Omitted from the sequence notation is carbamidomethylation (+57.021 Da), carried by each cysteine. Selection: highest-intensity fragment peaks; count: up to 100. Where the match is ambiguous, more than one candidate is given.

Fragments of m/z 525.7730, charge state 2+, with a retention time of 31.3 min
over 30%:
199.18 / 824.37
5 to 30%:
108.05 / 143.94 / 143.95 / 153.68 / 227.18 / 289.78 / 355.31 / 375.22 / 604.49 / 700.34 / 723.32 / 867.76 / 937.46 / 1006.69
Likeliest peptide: LLTSTCGYK[Label:13C(6)15N(2)]
Confidence in the match: 99%
Modifications: a heavy SILAC label on K9
Formula: C39[13C]6H75N9[15N]2O15S
Bonds covered: 4 of 8
From protein: Integrator complex subunit 1 (INTS1, Q8N201)
Peak annotations: 824.37 -> y(7), 199.18 -> a(2), 723.32 -> y(6), 937.46 -> y(8), 227.18 -> b(2), 375.22 -> y(3)

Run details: Origin (species): Homo sapiens. Conditions of this sample: strain: SNU-5; material: cells; health: stomach cancer; fraction: fraction 7. Proteolytic enzyme: trypsin. Instrument: Q Exactive (fragmentation by HCD).